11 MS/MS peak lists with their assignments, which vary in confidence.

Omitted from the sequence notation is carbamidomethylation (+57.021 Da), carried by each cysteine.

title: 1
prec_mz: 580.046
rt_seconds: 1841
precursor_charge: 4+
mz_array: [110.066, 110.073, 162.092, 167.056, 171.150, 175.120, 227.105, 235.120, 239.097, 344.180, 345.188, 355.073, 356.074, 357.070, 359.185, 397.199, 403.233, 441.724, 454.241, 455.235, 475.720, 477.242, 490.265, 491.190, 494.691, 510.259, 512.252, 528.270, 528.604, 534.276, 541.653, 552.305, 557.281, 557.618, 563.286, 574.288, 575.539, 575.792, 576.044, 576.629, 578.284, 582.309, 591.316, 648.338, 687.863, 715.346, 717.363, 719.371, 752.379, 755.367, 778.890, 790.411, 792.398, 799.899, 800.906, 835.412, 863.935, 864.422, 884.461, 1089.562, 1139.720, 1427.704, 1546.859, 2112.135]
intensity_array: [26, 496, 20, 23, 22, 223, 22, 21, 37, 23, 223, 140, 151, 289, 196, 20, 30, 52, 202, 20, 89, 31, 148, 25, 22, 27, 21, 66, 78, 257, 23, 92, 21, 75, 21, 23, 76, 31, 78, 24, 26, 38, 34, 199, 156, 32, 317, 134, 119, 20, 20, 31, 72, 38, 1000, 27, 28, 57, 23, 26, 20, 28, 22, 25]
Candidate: (+42.01)-FRPHHPEERPTTAAGTSLDR - confident
Formula: C99H153N33O32
Assignments:
110.073,immonium H
162.092,a1
175.120,y1
227.105,internal-PE
235.120,internal-PH
359.185,b5²⁺
403.233,y3
490.265,y4
512.252,internal-PEER
534.276,y15³⁺
557.281,b14³⁺
574.288,y5-NH3
575.539,prec-H2O⁴⁺
575.792,prec-NH3⁴⁺
576.044,prec-NH3⁴⁺ iso1
591.316,y5
648.338,y6
687.863,y13²⁺
717.363,b5
719.371,y7
752.379,y14²⁺
790.411,y8
792.398,y15-NH3²⁺
799.899,b13²⁺
800.906,y15²⁺
835.412,b14²⁺
863.935,b15²⁺
1089.562,y11

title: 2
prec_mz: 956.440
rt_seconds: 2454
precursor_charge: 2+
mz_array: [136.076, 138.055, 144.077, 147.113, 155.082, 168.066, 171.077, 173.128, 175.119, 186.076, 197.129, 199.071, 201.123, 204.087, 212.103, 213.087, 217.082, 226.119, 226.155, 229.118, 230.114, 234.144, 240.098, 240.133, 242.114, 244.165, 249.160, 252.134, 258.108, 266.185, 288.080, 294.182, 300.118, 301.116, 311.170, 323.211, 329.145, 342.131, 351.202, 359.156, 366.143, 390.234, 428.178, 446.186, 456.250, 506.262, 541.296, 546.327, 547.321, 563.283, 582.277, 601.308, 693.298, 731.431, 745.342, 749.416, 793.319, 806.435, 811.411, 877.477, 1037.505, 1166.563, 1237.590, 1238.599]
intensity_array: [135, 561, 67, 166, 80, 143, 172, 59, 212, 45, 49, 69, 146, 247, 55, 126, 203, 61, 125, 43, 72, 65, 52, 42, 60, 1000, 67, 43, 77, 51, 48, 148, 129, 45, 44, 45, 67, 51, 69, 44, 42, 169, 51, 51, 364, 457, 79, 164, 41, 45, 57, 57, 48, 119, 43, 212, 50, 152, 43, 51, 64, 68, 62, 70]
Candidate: VTDTQEAECAGPPVPDPK via the M+1 peak - leaning; alternatively VTDTQ(+0.98)EAECAGPPVPDPK - doubtful
The 1 Da shift has two readings: isotope or deamidation.
Assignments (best match):
147.113,y1
173.128,a2
201.123,b2
226.119,internal-AGP
226.155,y2-H2O
244.165,y2
252.134,internal-GPP
294.182,internal-PPV
329.145,internal-QEA
351.202,internal-GPPV
359.156,internal-TQE
446.186,internal-TDTQ
456.250,y4
506.262,internal-PPVPD
745.342,b7
749.416,y7
806.435,y8
877.477,y9
1037.505,y10
1166.563,y11
1237.590,y12
1238.599,y12 iso1

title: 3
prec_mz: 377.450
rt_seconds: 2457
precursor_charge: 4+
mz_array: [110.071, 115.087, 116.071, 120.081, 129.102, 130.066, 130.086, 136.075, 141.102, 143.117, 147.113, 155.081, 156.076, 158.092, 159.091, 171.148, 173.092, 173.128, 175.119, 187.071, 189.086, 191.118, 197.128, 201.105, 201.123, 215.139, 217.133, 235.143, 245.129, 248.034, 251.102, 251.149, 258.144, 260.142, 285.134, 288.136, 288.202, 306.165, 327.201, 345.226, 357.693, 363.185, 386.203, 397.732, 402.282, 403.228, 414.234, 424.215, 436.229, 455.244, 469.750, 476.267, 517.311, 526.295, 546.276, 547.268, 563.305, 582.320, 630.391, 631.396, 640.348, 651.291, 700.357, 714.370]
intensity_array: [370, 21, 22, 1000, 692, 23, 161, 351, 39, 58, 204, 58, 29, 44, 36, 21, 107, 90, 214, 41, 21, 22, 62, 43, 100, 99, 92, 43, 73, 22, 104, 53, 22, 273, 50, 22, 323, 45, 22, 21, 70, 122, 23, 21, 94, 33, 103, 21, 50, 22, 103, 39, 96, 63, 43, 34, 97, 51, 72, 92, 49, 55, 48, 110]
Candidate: (+43.01)-MIKPFFHSLSEK - confident
Formula: C70H107N17O18S
Assignments:
110.071,immonium H
120.081,immonium F
129.102,y1-H2O
130.066,y2-NH3²⁺
130.086,y1-NH3
147.113,y1
173.092,y3-H2O²⁺
258.144,y2-H2O
260.142,a2
288.136,b2
363.185,y3
424.215,y7²⁺
476.267,y4
546.276,y9²⁺
563.305,y5
700.357,y6

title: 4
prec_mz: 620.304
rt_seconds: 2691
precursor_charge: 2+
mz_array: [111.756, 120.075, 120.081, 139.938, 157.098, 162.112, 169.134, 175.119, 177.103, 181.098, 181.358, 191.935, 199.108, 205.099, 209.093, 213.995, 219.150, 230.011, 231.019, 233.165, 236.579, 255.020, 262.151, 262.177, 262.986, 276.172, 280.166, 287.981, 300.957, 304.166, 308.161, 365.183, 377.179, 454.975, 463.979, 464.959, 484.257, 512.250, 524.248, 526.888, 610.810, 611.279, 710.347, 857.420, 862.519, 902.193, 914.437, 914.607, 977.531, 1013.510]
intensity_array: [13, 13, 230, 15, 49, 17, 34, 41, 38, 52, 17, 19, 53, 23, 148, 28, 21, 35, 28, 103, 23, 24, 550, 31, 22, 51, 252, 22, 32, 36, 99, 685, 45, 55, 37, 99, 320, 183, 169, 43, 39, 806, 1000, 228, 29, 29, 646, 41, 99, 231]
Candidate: Q(+0.98)PVGFVSFDSR - confident
Formula: C56H82N14O18
Assignments:
120.081,immonium F
157.098,internal-VG
175.119,y1
177.103,internal-GF-CO
199.108,a2
205.099,internal-GF
209.093,b2-H2O
262.151,y2
304.166,internal-VGF
308.161,b3-H2O
365.183,b4-H2O
377.179,y3
512.250,b5-H2O
524.248,y4
611.279,y5
710.347,y6
857.420,y7
914.437,y8
1013.510,y9

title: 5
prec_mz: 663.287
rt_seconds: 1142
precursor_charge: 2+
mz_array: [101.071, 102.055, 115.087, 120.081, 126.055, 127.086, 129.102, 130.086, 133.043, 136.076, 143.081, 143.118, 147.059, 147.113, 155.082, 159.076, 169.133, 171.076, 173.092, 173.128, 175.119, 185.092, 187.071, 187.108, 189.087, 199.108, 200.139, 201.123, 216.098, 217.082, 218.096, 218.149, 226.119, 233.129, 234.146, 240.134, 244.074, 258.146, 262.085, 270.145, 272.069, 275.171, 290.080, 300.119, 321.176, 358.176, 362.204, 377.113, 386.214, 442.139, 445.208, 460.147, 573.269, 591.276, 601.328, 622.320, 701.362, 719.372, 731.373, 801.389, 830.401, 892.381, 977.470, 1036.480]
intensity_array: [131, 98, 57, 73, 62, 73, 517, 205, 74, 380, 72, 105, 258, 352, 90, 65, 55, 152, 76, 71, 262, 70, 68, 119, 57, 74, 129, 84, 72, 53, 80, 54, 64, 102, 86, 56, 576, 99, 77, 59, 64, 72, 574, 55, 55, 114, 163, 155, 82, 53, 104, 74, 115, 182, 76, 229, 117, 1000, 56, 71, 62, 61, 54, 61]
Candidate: (+43.01)-MDSTEPPYSQK - confident
Formula: C55H84N14O22S
Assignments:
101.071,immonium Q
102.055,immonium E
129.102,y1-H2O
130.086,y1-NH3
136.076,immonium Y
147.059,a1
147.113,y1
171.076,internal-ST-H2O
189.087,internal-ST
216.098,internal-SQ
258.146,y2-NH3
262.085,a2
272.069,b2-H2O
275.171,y2
290.080,b2
358.176,internal-PPY
362.204,y3
377.113,b3
445.208,internal-PPYS
460.147,b4-H2O
573.269,internal-PPYSQ
622.320,y5
701.362,y6-H2O
719.372,y6
830.401,y7-H2O

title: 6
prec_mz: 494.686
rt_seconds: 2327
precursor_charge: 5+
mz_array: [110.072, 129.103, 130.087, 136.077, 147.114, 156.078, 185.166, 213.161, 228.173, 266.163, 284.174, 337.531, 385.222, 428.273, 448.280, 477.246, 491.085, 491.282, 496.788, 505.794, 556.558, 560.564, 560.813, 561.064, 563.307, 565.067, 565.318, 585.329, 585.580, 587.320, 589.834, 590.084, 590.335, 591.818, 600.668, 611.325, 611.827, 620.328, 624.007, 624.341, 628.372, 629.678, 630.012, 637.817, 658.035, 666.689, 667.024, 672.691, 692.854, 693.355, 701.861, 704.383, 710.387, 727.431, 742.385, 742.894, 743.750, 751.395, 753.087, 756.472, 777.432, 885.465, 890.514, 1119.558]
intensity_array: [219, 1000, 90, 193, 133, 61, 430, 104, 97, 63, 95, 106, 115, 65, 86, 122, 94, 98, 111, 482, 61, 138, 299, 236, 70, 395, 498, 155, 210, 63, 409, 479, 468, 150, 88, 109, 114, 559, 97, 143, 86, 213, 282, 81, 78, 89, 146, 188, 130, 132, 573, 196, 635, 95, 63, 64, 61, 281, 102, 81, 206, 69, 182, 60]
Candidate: LVKLESGLKVYGGDDRIGALTHK - confident
Formula: C110H185N31O33
Assignments:
110.072,immonium H
129.103,y1-H2O
130.087,y1-NH3
136.077,immonium Y
147.114,y1
185.166,a2
213.161,b2
228.173,internal-VK
266.163,y2-H2O
284.174,y2
337.531,y9³⁺
385.222,y3
448.280,y8²⁺
491.085,prec-H2O⁵⁺
491.282,prec-NH3⁵⁺
496.788,y9-H2O²⁺
505.794,y9²⁺
563.307,y10²⁺
591.818,y11²⁺
600.668,y17³⁺
611.325,y12-H2O²⁺
611.827,y12-H2O²⁺ iso1
620.328,y12²⁺
629.678,y18³⁺
630.012,y18³⁺ iso1
658.035,b19³⁺
672.691,y19³⁺
692.854,y13-H2O²⁺
693.355,y13-H2O²⁺ iso1
701.861,y13²⁺
710.387,y20³⁺
742.385,y14-H2O²⁺
751.395,y14²⁺
753.087,y21³⁺

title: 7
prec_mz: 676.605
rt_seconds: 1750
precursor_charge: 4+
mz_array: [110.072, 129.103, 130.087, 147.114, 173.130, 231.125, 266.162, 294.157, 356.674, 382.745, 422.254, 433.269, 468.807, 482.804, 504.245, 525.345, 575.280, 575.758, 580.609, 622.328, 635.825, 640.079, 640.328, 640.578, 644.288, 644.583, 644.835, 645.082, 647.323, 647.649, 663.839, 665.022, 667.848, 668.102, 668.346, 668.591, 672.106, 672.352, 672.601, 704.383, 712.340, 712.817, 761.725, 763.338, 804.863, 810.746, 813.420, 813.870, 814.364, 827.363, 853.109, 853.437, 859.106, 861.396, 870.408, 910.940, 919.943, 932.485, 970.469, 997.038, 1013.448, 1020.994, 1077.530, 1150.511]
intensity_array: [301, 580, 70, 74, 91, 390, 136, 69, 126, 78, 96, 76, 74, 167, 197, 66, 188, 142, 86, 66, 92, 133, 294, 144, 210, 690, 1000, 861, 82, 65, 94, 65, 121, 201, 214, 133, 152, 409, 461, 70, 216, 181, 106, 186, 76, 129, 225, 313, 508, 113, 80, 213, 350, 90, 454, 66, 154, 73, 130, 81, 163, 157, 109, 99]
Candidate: KHGVKLTTVLTTHHHWDHAGGNEK - confident
Formula: C119H183N39O34
Assignments:
110.072,immonium H
129.103,y1-H2O
130.087,y1-NH3
147.114,y1
266.162,b2
294.157,internal-HGV
356.674,y7²⁺
382.745,b7²⁺
422.254,b4
433.269,b8²⁺
482.804,b9²⁺
504.245,y5
575.280,y6
575.758,y10²⁺
580.609,y15³⁺
644.288,y11²⁺
644.583,y23⁴⁺
644.835,y23⁴⁺ iso1
645.082,y23⁴⁺ iso2
672.106,prec-H2O⁴⁺
672.352,prec-NH3⁴⁺
672.601,prec-NH3⁴⁺ iso1
712.340,y7
712.817,y12²⁺
763.338,y13²⁺
804.863,y14-H2O²⁺
813.420,y22³⁺
813.870,y14²⁺
827.363,y8
853.109,b23³⁺
853.437,b23³⁺ iso1
859.106,y23³⁺
861.396,y15-H2O²⁺
870.408,y15²⁺
910.940,y16-H2O²⁺
919.943,y16²⁺
970.469,y17²⁺
1013.448,y9
1020.994,y18²⁺
1077.530,y19²⁺
1150.511,y10

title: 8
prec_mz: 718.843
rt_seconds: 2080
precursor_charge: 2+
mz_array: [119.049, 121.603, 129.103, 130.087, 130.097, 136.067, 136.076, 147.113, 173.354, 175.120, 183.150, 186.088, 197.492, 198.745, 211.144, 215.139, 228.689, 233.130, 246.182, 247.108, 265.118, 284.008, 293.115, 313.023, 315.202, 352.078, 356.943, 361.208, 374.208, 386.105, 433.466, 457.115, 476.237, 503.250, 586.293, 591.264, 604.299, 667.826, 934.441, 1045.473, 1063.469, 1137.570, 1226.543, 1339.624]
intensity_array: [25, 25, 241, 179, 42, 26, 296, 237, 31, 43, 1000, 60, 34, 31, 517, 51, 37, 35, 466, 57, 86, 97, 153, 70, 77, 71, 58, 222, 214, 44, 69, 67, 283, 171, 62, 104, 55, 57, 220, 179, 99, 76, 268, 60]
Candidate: PLYETIEDN(+0.98)DVK - confident
Formula: C63H97N13O25
Assignments:
129.103,y1-H2O
130.087,y1-NH3
136.076,immonium Y
147.113,y1
183.150,a2
211.144,b2
215.139,internal-TI
246.182,y2
265.118,internal-YE-CO
293.115,internal-YE
361.208,y3
374.208,b3
476.237,y4
503.250,b4
586.293,b5-H2O
591.264,y5
604.299,b5
934.441,y8
1045.473,y9-H2O
1063.469,y9
1226.543,y10
1339.624,y11

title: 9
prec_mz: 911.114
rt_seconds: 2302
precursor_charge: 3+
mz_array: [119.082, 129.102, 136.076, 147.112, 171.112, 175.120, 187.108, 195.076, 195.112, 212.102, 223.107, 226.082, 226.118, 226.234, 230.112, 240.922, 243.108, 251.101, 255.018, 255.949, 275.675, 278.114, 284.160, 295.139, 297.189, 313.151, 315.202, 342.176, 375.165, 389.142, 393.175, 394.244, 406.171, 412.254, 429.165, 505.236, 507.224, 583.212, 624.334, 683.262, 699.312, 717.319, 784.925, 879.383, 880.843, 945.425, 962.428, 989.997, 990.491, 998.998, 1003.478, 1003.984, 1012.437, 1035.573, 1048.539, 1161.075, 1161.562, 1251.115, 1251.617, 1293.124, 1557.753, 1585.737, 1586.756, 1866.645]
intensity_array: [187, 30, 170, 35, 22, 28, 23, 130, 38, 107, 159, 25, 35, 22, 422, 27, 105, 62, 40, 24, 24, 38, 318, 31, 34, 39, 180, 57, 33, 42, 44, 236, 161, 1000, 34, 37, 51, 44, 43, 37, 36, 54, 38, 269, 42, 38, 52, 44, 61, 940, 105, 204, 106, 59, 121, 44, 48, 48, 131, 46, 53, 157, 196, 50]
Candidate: TQYNQVPSEDFERTPQSPTLPPAK via the M+1 peak - fairly confident
Formula: C120H184N32O41
Assignments:
129.102,y1-H2O
136.076,immonium Y
147.112,y1
195.112,internal-PP
212.102,b2-H2O
226.118,internal-PQ
230.112,b2
243.108,internal-NQ
278.114,internal-YN
284.160,internal-VPS
295.139,internal-PQS-H2O
297.189,y3-H2O
313.151,internal-PQS
315.202,y3
342.176,internal-NQV
375.165,b3-H2O
393.175,b3
394.244,y4-H2O
406.171,internal-QYN
412.254,y4
505.236,internal-YNQV
507.224,b4
624.334,internal-PQSPTL
717.319,b6-NH3
784.925,y14²⁺
989.997,y18-H2O²⁺
990.491,y18-NH3²⁺
998.998,y18²⁺
1035.573,y10
1048.539,y19²⁺
1161.075,y21-NH3²⁺
1251.115,y22²⁺
1251.617,y22²⁺ iso1

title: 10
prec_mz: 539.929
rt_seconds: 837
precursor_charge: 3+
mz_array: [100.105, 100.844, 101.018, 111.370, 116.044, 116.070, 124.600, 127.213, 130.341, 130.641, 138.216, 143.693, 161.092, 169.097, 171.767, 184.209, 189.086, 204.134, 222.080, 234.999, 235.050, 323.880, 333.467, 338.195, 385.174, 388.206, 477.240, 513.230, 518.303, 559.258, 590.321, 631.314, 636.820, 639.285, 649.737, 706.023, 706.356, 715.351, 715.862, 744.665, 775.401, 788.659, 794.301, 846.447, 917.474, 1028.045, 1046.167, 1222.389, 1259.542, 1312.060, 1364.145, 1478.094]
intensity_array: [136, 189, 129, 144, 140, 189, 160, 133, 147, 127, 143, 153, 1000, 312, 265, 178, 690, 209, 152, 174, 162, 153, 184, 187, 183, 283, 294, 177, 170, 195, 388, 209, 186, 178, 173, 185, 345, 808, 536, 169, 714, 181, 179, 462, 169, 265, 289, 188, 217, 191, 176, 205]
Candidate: TSPATN(+0.98)QAAGQEEKGK - tentative; alternatively TSPATNQ(+0.98)AAGQEEKGK - doubtful
These differ only in where the modification sits.
Assignments (best match):
161.092,a2
169.097,internal-PA
189.086,b2
204.134,y2
385.174,internal-PATN(+0.98)
388.206,y7²⁺
477.240,y14³⁺
590.321,y5
631.314,y12²⁺
706.356,y14-H2O²⁺
715.351,y14²⁺
775.401,y7
846.447,y8
917.474,y9

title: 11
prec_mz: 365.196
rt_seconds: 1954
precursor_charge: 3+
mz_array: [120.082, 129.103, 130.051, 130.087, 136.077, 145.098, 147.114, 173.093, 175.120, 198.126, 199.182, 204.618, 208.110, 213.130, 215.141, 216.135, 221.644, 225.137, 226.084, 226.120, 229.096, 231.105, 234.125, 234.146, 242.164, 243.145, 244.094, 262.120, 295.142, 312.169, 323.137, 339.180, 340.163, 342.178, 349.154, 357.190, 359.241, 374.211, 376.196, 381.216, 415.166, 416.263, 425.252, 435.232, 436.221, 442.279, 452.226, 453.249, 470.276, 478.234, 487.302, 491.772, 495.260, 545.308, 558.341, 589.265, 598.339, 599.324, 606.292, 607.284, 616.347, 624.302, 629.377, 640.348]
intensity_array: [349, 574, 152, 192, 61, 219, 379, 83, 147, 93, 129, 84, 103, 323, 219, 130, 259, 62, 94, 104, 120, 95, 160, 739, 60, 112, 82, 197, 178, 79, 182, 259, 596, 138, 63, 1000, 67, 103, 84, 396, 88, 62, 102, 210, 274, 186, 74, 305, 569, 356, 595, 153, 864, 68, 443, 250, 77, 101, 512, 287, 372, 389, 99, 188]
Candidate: KNNIENFSK - confident
Formula: C47H76N14O16
Assignments:
120.082,immonium F
129.103,y1-H2O
130.087,y1-NH3
147.114,y1
216.135,y2-H2O
225.137,b2-H2O
226.084,internal-EN-H2O
226.120,b2-NH3
229.096,internal-NN
234.125,internal-NF-CO
234.146,y2
243.145,b2
244.094,internal-EN
262.120,internal-NF
339.180,b3-H2O
340.163,b3-NH3
342.178,internal-NNI
349.154,internal-NFS
357.190,b3
381.216,y3
442.279,a4
453.249,b4-NH3
470.276,b4
478.234,y4-NH3
495.260,y4
599.324,b5
606.292,y5-H2O
624.302,y5

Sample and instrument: Taxonomy: Homo sapiens. Peptides were produced with trypsin as the protease. Peptides were fragmented with HCD.